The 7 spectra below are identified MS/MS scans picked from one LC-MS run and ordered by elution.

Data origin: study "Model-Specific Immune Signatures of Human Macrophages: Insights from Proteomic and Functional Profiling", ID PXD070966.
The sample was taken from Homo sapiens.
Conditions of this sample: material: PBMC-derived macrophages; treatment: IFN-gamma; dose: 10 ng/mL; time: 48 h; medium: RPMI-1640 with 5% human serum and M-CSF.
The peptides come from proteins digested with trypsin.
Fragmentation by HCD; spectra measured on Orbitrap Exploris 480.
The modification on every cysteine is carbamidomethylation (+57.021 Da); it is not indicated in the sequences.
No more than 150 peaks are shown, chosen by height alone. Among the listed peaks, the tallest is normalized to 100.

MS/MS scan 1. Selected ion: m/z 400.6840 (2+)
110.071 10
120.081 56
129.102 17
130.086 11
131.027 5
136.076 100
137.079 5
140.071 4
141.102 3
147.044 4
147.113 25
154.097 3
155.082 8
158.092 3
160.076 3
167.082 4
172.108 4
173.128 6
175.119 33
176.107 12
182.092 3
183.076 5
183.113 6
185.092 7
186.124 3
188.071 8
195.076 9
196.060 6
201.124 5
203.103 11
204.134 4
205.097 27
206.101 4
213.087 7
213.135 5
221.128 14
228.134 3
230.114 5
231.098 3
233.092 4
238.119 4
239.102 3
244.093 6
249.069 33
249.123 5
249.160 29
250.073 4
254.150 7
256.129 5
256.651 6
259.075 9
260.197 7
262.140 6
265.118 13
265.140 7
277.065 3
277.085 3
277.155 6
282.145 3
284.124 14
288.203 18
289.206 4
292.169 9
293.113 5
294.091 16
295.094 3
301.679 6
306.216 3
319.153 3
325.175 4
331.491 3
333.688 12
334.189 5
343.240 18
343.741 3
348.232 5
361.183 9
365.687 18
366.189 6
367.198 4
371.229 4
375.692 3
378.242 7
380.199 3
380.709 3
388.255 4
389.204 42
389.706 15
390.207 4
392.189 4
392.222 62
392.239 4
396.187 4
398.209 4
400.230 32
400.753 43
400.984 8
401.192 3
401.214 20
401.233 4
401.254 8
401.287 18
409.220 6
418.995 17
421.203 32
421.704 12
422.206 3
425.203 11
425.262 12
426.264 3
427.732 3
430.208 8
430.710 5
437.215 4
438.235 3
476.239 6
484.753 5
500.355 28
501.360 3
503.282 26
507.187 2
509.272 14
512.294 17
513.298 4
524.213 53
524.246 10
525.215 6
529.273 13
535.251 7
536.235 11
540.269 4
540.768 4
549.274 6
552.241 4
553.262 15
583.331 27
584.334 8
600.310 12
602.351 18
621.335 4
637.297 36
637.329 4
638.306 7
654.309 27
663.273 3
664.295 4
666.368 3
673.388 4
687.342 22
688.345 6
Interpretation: FTCTSGK (confidence 0.85)
Cleavages seen: 3 of 6
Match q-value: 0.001
Protein: Low-density lipoprotein receptor class A domain-containing protein 4 (LDLRAD4, O15165)
Measured neutral mass: 799.353 Da
Labelled peaks:
120.081,immonium F
147.113,y1
129.102,y1-H2O
221.128,a2
130.086,y1-NH3
249.123,b2
204.134,y2
552.241,y5
186.124,y2-H2O

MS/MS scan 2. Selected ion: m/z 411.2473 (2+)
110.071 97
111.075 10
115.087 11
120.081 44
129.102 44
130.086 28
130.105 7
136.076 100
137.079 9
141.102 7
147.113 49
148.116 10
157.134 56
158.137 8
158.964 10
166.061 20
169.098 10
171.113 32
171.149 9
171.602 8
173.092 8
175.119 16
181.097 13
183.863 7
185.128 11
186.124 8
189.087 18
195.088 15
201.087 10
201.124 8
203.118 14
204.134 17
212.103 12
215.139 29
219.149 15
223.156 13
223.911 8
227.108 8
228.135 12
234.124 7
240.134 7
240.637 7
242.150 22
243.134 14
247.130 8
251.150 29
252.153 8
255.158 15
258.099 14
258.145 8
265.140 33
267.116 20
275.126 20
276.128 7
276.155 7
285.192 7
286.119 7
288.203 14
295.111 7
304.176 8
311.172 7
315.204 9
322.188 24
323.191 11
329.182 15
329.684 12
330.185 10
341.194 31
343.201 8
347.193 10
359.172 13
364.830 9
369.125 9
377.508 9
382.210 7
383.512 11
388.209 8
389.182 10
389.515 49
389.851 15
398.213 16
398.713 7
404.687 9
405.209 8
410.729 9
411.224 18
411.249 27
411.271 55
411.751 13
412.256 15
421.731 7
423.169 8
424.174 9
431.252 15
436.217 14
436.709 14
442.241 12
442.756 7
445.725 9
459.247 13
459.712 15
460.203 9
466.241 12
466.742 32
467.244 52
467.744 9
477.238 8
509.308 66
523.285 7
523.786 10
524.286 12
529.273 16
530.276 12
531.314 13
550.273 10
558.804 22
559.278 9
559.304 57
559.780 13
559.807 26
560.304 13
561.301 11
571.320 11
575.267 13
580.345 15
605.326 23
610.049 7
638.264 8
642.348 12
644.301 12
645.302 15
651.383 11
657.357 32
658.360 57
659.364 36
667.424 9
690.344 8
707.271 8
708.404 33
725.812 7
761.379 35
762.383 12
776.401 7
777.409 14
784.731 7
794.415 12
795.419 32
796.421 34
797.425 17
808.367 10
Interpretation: LGAAPPPAK (confidence 0.90)
Cleavages seen: 6 of 8
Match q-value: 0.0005
Protein: Vacuolar protein sorting-associated protein 18 homolog (VPS18, Q9P253)
Measured neutral mass: 820.480 Da
Labelled peaks:
509.308,y5
147.113,y1
129.102,y1-H2O
708.404,y8
171.113,b2
130.086,y1-NH3
411.249,precursor 2+
242.150,b3
580.345,y6
255.158,y5 2+
411.751,precursor 2+ 13C
651.383,y7
148.116,y1 13C
315.204,y3
201.124,y2-NH3
130.105,y1-H2O 13C

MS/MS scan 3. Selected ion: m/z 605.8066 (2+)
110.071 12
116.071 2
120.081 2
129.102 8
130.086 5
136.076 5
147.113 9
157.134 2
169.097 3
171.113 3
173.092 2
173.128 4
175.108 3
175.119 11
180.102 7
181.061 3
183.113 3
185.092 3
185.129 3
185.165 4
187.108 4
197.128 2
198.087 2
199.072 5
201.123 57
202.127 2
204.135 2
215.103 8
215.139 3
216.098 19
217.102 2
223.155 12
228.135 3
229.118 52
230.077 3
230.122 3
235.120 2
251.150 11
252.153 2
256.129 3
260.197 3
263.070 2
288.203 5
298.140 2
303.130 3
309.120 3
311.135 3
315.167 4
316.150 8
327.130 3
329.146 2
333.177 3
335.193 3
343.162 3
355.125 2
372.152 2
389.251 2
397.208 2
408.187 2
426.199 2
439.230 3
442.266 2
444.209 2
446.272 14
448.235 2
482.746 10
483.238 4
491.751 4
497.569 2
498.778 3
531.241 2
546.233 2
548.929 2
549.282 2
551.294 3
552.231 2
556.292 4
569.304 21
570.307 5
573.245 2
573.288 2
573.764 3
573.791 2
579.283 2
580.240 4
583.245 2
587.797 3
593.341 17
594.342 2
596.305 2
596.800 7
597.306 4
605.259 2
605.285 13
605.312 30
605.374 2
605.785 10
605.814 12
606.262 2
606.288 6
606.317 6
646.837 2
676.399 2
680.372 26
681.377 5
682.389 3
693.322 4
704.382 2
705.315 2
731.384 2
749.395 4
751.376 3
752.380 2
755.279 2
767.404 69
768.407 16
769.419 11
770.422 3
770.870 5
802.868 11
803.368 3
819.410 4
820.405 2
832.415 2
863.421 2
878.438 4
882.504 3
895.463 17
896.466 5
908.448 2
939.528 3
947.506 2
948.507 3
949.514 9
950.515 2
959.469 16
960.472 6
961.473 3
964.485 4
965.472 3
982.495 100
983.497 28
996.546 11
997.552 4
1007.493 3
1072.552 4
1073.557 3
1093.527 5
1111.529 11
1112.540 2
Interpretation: VESQSSFGTLR (confidence 0.99)
Cleavages seen: 10 of 10
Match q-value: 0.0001
Protein: Gasdermin-E (GSDME, O60443)
Measured neutral mass: 1209.599 Da
Labelled peaks:
982.495,y9
767.404,y7
201.123,a2
229.118,b2
983.497,y9 13C
680.372,y6
216.098,int(SQ)
593.341,y5
895.463,y8
768.407,y7 13C
446.272,y4
1111.529,y10
175.119,y1
482.746,y9-H2O 2+
316.150,b3
596.800,precursor-H2O 2+
896.466,y8 13C
1093.527,y10-H2O
681.377,y6 13C
288.203,y2
964.485,y9-H2O
878.438,y8-NH3
491.751,y9 2+
597.306,precursor-H2O 2+ 13C
483.238,y9-NH3 2+
749.395,y7-H2O
965.472,y9-NH3
215.139,int(TL)
439.230,y8-H2O 2+
303.130,int(SQS)
230.122,b2 13C
594.342,y5 13C
389.251,y3
1112.540,y10 13C
426.199,b4-H2O
448.235,y8 2+
198.087,int(SQ-H2O)
202.127,a2 13C
120.081,immonium F
298.140,b3-H2O
444.209,b4
217.102,int(SQ) 13C
531.241,b5
197.128,int(TL-H2O)

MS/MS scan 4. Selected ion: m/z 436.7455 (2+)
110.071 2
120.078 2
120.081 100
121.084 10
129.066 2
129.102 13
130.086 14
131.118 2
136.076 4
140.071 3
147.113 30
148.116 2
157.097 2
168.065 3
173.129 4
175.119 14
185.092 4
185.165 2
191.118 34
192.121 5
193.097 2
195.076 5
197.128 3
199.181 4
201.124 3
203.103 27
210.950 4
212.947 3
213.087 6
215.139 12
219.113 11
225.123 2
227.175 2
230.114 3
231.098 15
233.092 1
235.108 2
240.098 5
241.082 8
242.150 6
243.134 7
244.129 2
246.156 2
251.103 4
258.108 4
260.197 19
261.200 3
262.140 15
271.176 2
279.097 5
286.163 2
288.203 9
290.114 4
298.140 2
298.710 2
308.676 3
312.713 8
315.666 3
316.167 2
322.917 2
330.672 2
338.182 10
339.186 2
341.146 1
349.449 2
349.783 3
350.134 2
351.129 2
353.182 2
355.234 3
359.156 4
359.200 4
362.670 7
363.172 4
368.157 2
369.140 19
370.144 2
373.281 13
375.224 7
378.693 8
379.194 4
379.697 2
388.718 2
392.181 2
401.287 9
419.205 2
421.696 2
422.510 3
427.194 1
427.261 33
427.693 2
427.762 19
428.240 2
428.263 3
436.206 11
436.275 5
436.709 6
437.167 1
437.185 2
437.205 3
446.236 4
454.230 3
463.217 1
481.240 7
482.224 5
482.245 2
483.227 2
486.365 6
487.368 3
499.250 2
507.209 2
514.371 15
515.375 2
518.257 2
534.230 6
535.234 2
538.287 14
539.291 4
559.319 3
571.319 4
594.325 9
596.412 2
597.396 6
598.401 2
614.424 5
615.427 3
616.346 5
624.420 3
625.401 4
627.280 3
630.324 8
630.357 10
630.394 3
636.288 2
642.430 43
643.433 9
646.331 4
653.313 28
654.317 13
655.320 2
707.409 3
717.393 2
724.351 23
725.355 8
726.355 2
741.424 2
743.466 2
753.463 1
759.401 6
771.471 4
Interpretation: LEALGVDR (confidence 0.90)
Cleavages seen: 5 of 7
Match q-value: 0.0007
Protein: Coiled-coil domain-containing protein 43 (CCDC43, Q96MW1)
Measured neutral mass: 871.476 Da
Labelled peaks:
175.119,y1
215.139,a2
630.357,y6
243.134,b2
759.401,y7
446.236,y4
559.319,y5
225.123,b2-H2O

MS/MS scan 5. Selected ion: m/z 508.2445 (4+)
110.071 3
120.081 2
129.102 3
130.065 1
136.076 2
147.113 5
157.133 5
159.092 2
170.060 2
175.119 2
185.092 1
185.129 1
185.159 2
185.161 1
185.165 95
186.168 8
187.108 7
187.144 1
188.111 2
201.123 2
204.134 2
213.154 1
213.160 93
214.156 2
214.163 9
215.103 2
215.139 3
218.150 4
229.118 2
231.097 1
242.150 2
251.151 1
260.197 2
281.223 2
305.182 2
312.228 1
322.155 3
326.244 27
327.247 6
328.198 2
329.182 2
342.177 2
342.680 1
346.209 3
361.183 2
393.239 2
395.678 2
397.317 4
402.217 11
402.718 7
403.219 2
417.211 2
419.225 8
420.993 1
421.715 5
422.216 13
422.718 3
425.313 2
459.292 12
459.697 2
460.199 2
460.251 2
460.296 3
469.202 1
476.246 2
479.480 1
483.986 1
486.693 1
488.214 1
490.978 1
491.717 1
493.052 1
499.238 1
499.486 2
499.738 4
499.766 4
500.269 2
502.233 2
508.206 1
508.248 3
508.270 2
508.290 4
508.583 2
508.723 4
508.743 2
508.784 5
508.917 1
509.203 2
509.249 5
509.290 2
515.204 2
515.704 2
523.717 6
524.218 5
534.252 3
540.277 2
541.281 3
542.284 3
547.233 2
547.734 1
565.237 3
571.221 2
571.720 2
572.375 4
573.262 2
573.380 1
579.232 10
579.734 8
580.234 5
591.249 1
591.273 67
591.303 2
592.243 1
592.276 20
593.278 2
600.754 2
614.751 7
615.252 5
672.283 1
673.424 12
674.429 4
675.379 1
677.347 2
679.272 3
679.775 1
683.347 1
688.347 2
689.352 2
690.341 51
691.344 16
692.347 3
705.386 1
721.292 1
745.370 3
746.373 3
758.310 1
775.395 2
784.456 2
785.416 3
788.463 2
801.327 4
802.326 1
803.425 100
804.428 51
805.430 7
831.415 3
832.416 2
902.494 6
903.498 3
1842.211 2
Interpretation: WYHGHM[Oxidation]SGGQAETLLQAK (confidence 0.90)
Cleavages seen: 10 of 17
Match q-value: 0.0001
Protein: Tyrosine-protein phosphatase non-receptor type 6 (PTPN6, P29350)
Measured neutral mass: 2028.949 Da
Labelled peaks:
459.292,y4
673.424,y6
579.232,b10 2+
579.734,b10 2+ 13C
614.751,b11 2+
147.113,y1
615.252,b11 2+ 13C
580.234,b10 2+ 13C2
572.375,y5
674.429,y6 13C
218.150,y2
322.155,a2
129.102,y1-H2O
346.209,y3
110.071,immonium H
679.272,b12 2+
159.092,immonium W
201.123,y2-NH3
784.456,y7-H2O
329.182,y3-NH3
515.704,b9 2+ 13C
136.076,immonium Y
515.204,b9 2+
328.198,y3-H2O
679.775,b12 2+ 13C
486.693,b8 2+
469.202,b3-H2O
573.380,y5 13C

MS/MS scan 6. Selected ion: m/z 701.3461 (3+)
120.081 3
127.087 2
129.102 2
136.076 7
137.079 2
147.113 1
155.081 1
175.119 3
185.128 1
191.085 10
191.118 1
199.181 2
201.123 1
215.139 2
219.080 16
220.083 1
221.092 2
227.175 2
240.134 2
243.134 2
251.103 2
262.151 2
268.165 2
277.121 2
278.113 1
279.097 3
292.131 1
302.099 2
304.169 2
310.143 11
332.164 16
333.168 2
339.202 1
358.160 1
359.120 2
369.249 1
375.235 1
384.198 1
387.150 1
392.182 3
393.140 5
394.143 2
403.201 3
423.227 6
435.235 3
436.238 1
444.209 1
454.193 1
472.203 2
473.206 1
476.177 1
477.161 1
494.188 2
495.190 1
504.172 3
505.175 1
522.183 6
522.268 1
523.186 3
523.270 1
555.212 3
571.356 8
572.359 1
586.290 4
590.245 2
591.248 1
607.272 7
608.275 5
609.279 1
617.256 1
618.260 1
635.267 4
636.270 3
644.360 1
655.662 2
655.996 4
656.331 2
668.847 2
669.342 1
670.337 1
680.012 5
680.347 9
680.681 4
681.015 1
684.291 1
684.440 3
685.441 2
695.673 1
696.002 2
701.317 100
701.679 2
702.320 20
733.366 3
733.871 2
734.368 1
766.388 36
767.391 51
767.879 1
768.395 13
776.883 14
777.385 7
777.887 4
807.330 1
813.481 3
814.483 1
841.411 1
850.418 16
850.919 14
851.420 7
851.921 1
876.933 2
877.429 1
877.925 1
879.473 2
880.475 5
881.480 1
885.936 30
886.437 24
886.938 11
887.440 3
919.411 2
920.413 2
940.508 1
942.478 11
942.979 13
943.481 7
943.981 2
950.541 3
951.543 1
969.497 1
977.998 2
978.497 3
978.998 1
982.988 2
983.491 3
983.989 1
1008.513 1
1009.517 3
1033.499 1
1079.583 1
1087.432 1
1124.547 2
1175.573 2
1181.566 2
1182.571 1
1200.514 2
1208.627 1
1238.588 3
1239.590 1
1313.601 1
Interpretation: M[Oxidation]ALAFSEQEEHELPVLSR (confidence 0.99)
Cleavages seen: 16 of 17
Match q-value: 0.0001
Protein: SAM and SH3 domain-containing protein 3 (SASH3, O75995)
Measured neutral mass: 2101.016 Da
Labelled peaks:
885.936,y15 2+
886.437,y15 2+ 13C
850.418,y14 2+
332.164,b3
219.080,b2
776.883,y13 2+
850.919,y14 2+ 13C
942.979,y16 2+ 13C
942.478,y16 2+
886.938,y15 2+ 13C2
191.085,a2
680.347,precursor-CH4SO 3+ 13C
571.356,y5
943.481,y16 2+ 13C2
777.385,y13 2+ 13C
851.420,y14 2+ 13C2
680.012,precursor-CH4SO 3+
680.681,precursor-CH4SO 3+ 13C2
777.887,y13 2+ 13C2
403.201,b4
684.440,y6
175.119,y1
978.497,y17 2+ 13C
813.481,y7
950.541,y8
733.366,y12 2+
887.440,y15 2+ 13C3
120.081,immonium F
304.169,a3
268.165,b3-CH4SO
668.847,y11 2+
977.998,y17 2+
876.933,y15-H2O 2+
262.151,y2
333.168,b3 13C
733.871,y12 2+ 13C
943.981,y16 2+ 13C3
696.002,precursor-NH3 3+ 13C
685.441,y6 13C
1079.583,y9
1208.627,y10
572.359,y5 13C
841.411,y14-H2O 2+
375.235,y3
978.998,y17 2+ 13C2
877.429,y15-H2O 2+ 13C
387.150,int(EQE)
851.921,y14 2+ 13C3
220.083,b2 13C
339.202,b4-CH4SO
681.015,precursor-CH4SO 3+ 13C3
877.925,y15-H2O 2+ 13C2
814.483,y7 13C
767.879,y13-H2O 2+
155.081,b2-CH4SO
695.673,precursor-NH3 3+
951.543,y8 13C
734.368,y12 2+ 13C2
Probable second peptide in the scan: YGGDEIPFSPYR, 2+, precursor 700.83. Ions: b2 221.092, b3 278.113, b4 393.140, y3 435.235, b5 522.183, y4 522.268, b6 635.267, y6 766.388, y7 879.473, y8 1008.513

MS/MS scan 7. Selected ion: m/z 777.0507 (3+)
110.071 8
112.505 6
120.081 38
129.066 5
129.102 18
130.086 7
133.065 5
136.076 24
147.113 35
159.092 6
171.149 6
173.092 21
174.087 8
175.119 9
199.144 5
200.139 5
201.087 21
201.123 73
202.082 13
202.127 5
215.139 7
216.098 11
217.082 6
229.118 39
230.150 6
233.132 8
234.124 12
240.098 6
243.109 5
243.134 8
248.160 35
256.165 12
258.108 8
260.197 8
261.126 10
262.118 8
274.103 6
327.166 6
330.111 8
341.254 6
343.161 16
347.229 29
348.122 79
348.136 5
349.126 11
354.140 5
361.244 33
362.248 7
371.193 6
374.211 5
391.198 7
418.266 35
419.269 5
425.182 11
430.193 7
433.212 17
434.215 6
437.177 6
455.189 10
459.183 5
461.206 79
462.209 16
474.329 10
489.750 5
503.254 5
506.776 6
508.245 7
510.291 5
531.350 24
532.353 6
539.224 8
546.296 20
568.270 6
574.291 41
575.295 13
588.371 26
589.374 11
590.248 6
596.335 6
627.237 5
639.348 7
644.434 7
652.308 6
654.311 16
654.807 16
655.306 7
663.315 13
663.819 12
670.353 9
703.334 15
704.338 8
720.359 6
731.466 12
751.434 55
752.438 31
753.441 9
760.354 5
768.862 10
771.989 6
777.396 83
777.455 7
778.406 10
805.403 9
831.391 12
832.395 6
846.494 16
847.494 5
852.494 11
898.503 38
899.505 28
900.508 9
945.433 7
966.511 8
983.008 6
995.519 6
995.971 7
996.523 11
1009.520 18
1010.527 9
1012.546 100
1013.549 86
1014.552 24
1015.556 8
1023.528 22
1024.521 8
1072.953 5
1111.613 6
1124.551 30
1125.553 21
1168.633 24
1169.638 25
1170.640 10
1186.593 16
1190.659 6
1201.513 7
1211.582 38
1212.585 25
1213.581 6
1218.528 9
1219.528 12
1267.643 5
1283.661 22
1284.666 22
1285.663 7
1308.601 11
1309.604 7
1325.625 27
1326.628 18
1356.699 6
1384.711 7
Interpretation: AEM[Oxidation]IIEQNTDGVNFYNILTK (confidence 0.99)
Cleavages seen: 18 of 19
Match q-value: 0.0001
Protein: Retinoid-inducible serine carboxypeptidase (SCPEP1, Q9HB40)
Measured neutral mass: 2328.130 Da
Labelled peaks:
1012.546,y8
1013.549,y8 13C
348.122,b3
461.206,b4
751.434,y6
574.291,b5
120.081,immonium F
898.503,y7
248.160,y2
147.113,y1
361.244,y3
752.438,y6 13C
899.505,y7 13C
588.371,y5
1169.638,y10 13C
1014.552,y8 13C2
1168.633,y10
136.076,immonium Y
1284.666,y11 13C
1283.661,y11
173.092,a2
201.087,b2
546.296,a5
129.102,y1-H2O
433.212,a4
462.209,b4 13C
703.334,b6
575.295,b5 13C
1219.528,b11 13C
831.391,b7
234.124,int(NF-CO)
216.098,int(NT)
589.374,y5 13C
349.126,b3 13C
425.182,int(NFY)
261.126,int(M[Oxidation]I)
1170.640,y10 13C2
474.329,y4
805.403,y14-NH3 2+
753.441,y6 13C2
900.508,y7 13C2
1218.528,b11
330.111,b3-H2O
233.132,int(M[Oxidation]I-CO)
262.118,int(NF)
258.108,int(EQ)
1015.556,y8 13C3
539.224,int(NFYN)
704.338,b6 13C
243.134,int(IE)
945.433,b8
1201.513,b11-NH3
215.139,int(LT)
130.086,y1-NH3
1384.711,y12
391.198,int(YNI)
1285.663,y11 13C2
362.248,y3 13C
240.098,int(EQ-H2O)
832.395,b7 13C
217.082,int(TD)
274.103,int(TDG)
506.776,y8 2+
995.519,y8-NH3
1111.613,y9
434.215,a4 13C
983.008,y17-NH3 2+
230.150,y2-H2O
371.193,int(IEQ)
374.211,int(M[Oxidation]II)
243.109,int(QN)
503.254,int(EM[Oxidation]II)
459.183,int(QNTD)
510.291,b5-CH4SO